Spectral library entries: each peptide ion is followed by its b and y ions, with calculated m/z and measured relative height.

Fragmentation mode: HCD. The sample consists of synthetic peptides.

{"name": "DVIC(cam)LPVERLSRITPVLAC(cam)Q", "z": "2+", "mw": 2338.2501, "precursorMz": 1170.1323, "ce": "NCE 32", "peak_mz": [147.076, 215.103, 307.107, 328.187, 378.144, 488.217, 491.228, 601.301, 687.349, 707.403, 788.397, 826.961, 869.985, 926.527, 981.564, 1063.085, 1097.098, 1112.619, 1144.614], "RelativeIntensity": [60, 137, 274, 174, 79, 254, 113, 109, 282, 424, 71, 111, 203, 114, 118, 93, 153, 999, 67], "assignment": ["y_1", "b_2", "y_2", "b_3", "y_3", "b_4", "y_4", "b_5", "y_6", "y_12++", "y_7", "b_14++", "y_15++", "y_16++", "b_17++", "y_18++", "b_19++", "y_19++", "y_10"]}

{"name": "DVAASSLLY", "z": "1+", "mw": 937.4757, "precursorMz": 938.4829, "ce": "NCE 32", "peak_mz": [182.081, 215.103, 286.140, 295.165, 357.177, 444.209, 531.241, 644.325, 757.409], "RelativeIntensity": [30, 362, 905, 194, 999, 212, 176, 110, 44], "assignment": ["y_1", "b_2", "b_3", "y_2", "b_4", "b_5", "b_6", "b_7", "b_8"]}

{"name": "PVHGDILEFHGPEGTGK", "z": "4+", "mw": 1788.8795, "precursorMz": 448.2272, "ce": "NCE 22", "peak_mz": [147.113, 167.597, 196.108, 204.134, 253.622, 294.653, 305.182, 310.164, 323.164, 334.187, 353.502, 362.203, 366.706, 382.529, 391.196, 391.693, 401.537, 428.891, 431.227, 465.227, 476.902, 491.246, 504.761, 506.236, 529.749, 531.927, 548.599, 564.950, 573.291, 586.291, 588.299, 601.801, 619.320, 642.833, 645.320, 700.346, 728.857, 732.404, 743.360, 782.379, 861.446, 1008.515], "RelativeIntensity": [29, 19, 11, 22, 358, 36, 13, 214, 83, 43, 37, 40, 144, 155, 344, 135, 82, 44, 120, 432, 22, 20, 15, 426, 999, 26, 23, 110, 41, 874, 70, 23, 575, 128, 242, 23, 20, 63, 29, 21, 27, 13], "assignment": ["y_1", "b_3++", "b_4++", "y_2", "b_5++", "y_6++", "y_3", "b_6++", "y_7++", "b_3", "y_10+++", "y_4", "b_7++", "b_10+++", "y_11+++", "y_8++", "b_11+++", "y_12+++", "b_8++", "y_9++", "b_13+++", "y_5", "b_9++", "b_5", "y_10++", "y_15+++", "b_16+++", "y_16+++", "b_10++", "y_11++", "y_6", "b_11++", "b_6", "y_12++", "y_7", "y_13++", "y_14++", "b_7", "b_14++", "y_8", "b_8", "b_9"]}

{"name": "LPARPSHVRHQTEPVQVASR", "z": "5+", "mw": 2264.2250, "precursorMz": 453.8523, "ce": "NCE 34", "peak_mz": [175.119, 262.151, 333.188, 380.217, 432.257, 460.925, 503.939, 507.801, 536.290, 560.315, 569.313, 576.331, 626.326, 640.360, 690.884, 755.405, 853.466, 917.495], "RelativeIntensity": [419, 228, 977, 77, 999, 189, 599, 66, 890, 518, 75, 100, 196, 172, 74, 740, 182, 61], "assignment": ["y_1", "y_2", "y_3", "b_7++", "y_4", "b_12+++", "b_13+++", "b_9++", "b_14+++", "y_5", "b_15+++", "b_10++", "y_11++", "b_11++", "b_12++", "b_13++", "b_15++", "b_16++"]}

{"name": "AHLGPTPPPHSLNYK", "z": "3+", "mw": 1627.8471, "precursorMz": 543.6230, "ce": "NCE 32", "peak_mz": [147.113, 209.103, 289.158, 310.176, 322.187, 337.685, 379.209, 381.201, 386.211, 424.219, 429.727, 434.737, 476.262, 478.253, 503.267, 526.780, 537.303, 546.783, 577.304, 577.309, 603.325, 624.335, 625.830, 654.341, 660.346, 674.362, 710.883, 741.878, 761.394, 779.412, 858.447, 955.500, 1005.526, 1052.552, 1153.600], "RelativeIntensity": [73, 999, 35, 53, 402, 89, 130, 46, 37, 45, 115, 5, 14, 337, 21, 850, 39, 9, 431, 431, 8, 160, 24, 134, 26, 12, 60, 7, 135, 7, 434, 382, 5, 328, 33], "assignment": ["y_1", "b_2", "b_6++", "y_2", "b_3", "b_7++", "b_4", "y_6++", "b_8++", "y_3", "y_7++", "b_9++", "b_5", "y_8++", "b_10++", "y_9++", "y_4", "b_11++", "y_10++", "b_6", "b_12++", "y_5", "y_11++", "y_12++", "b_13++", "b_7", "y_13++", "b_14++", "y_6", "y_14++", "y_7", "y_8", "b_10", "y_9", "y_10"]}

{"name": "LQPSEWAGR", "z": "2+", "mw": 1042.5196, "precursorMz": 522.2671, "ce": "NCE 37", "peak_mz": [175.119, 232.140, 242.150, 245.132, 303.178, 401.696, 489.257, 618.299, 705.331, 741.357, 802.384, 930.443], "RelativeIntensity": [57, 32, 181, 1, 57, 95, 177, 92, 229, 2, 999, 1], "assignment": ["y_1", "y_2", "b_2", "y_4++", "y_3", "y_7++", "y_4", "y_5", "y_6", "b_6", "y_7", "y_8"]}

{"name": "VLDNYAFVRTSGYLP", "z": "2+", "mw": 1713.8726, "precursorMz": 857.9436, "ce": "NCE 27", "peak_mz": [116.071, 213.160, 229.155, 328.187, 442.230, 590.311, 605.293, 662.338, 676.330, 743.870, 793.420, 800.412, 823.398, 892.489, 922.467, 1039.557, 1078.568, 1110.594, 1179.616, 1266.648, 1273.658, 1323.669, 1387.700, 1486.733, 1502.727, 1599.817], "RelativeIntensity": [999, 232, 573, 191, 122, 70, 218, 121, 76, 411, 378, 111, 90, 245, 62, 519, 146, 708, 69, 75, 150, 258, 275, 803, 189, 511], "assignment": ["y_1", "b_2", "y_2", "b_3", "b_4", "b_10++", "b_5", "b_12++", "b_6", "b_13++", "y_7", "b_14++", "b_7", "y_8", "b_8", "y_9", "b_9", "y_10", "b_10", "b_11", "y_11", "b_12", "y_12", "b_13", "y_13", "b_14"]}

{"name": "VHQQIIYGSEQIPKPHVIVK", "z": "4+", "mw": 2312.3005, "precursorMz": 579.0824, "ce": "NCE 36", "peak_mz": [147.113, 237.135, 246.181, 247.130, 303.672, 359.265, 365.193, 458.334, 459.300, 493.252, 541.295, 606.336, 687.909, 692.445, 716.420, 719.420, 797.951, 820.540, 917.593, 1030.677], "RelativeIntensity": [228, 341, 209, 68, 79, 104, 307, 43, 46, 999, 24, 976, 33, 389, 163, 181, 200, 61, 864, 84], "assignment": ["y_1", "b_2", "y_2", "b_4++", "b_5++", "y_3", "b_3", "y_4", "y_8++", "b_4", "b_14+++", "b_5", "y_12++", "y_6", "y_13++", "b_6", "y_14++", "y_7", "y_8", "y_9"]}